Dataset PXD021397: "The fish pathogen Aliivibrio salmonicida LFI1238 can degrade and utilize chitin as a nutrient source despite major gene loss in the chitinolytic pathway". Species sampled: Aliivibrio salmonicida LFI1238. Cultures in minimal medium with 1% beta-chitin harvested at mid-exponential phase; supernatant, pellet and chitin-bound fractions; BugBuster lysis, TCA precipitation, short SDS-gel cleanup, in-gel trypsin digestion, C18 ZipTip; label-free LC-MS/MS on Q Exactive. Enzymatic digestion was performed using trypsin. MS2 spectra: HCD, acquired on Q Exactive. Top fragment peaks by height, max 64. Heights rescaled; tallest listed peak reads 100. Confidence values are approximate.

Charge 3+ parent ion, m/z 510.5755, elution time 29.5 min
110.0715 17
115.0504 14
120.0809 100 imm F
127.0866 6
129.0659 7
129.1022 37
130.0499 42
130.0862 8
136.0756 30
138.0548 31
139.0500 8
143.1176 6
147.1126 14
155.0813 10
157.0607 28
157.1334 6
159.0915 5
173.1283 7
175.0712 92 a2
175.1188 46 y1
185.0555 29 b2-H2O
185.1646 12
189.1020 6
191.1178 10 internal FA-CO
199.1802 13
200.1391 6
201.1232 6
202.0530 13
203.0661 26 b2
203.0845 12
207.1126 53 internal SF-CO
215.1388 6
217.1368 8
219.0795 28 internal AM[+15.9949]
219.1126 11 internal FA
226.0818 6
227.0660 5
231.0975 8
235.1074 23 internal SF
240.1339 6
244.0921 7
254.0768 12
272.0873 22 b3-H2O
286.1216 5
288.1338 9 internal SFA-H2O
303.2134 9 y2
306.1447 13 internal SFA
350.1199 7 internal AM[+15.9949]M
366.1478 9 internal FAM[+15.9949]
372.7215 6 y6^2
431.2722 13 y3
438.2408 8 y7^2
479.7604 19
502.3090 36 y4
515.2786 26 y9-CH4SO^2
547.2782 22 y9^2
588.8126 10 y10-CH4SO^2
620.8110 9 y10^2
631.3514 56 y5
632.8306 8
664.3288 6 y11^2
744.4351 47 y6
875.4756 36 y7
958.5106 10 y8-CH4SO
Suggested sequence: DSSFAM[+15.9949]MLEAQKR
Estimated confidence: almost certain
Other candidates: none in contention
Mods: oxidation on M6
Molecular formula: C63H104N18O22S2
Monoisotopic mass: 1528.7014 Da
Matched intensity: 64%
Species: Aliivibrio salmonicida
Measured neutral mass: 1528.705 Da
Order not fixed by the main ion series: D1-S2, A5-M6